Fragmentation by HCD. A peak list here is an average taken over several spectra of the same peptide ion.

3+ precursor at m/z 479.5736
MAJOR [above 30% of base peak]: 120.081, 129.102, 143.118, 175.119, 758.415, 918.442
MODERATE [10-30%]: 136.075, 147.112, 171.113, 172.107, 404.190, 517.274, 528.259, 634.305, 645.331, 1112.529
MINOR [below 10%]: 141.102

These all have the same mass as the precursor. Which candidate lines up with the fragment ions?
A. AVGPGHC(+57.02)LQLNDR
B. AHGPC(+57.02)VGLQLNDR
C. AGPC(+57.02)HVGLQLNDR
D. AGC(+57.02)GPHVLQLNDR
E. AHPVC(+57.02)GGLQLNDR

A, which is AVGPGHC(+57.02)LQLNDR.

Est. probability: 99%
Fragment ions:
143.12 → a2
918.44 → y7
175.12 → y1
758.42 → y6
517.27 → y4
528.26 → y8(2+)
171.11 → b2
1112.53 → y9
645.33 → y5
404.19 → y3